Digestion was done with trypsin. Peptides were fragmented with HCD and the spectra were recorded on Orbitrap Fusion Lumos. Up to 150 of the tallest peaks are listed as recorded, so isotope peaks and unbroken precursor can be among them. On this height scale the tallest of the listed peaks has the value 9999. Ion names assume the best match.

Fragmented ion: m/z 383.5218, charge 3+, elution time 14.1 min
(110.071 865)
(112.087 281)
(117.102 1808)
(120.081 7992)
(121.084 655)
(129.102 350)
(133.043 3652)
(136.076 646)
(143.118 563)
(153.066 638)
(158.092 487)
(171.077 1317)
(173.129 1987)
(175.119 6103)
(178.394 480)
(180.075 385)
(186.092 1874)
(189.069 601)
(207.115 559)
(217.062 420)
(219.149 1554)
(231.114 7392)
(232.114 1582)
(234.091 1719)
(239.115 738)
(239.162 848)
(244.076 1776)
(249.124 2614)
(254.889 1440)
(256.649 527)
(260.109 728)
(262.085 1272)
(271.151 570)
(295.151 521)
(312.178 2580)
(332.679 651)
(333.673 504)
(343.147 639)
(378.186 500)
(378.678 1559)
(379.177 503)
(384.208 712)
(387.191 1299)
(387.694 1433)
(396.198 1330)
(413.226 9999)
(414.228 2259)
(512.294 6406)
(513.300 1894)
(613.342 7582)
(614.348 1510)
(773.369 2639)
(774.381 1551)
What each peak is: 175.119 y_1, 312.178 y_2, 413.226 y_3, 207.115 y_3(2+), 512.294 y_4, 256.649 y_4(2+), 613.342 y_5, 773.369 y_6, 387.191 y_6(2+), 158.092 y_1-NH3, 295.151 y_2-NH3, 396.198 y_3-NH3, 378.186 y_6-H2O(2+), 378.678 y_6-NH3(2+), 249.124 a_2, 234.091 int C(cam)T-CO, 239.115 int TH, 244.076 int C(cam)T-H2O, 260.109 int VC(cam), 262.085 int C(cam)T, 110.071 immonium H, 112.087 immonium R-NH3, 120.081 immonium F, 133.043 immonium C(cam), 121.084 immonium F 13C, 379.177 y_6-NH3(2+) 13C, 414.228 y_3 13C, 513.300 y_4 13C, 614.348 y_5 13C
Candidate: EFVC(cam)TVTHR
Reliability: near certain, 99%
Other contenders: n/a
PTMs: carbamidomethylation on C4 | Calculated mass: 1147.5444 Da | Precursor error: -0.7 ppm | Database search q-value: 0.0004 | Residues whose order the peaks leave open: E1-V3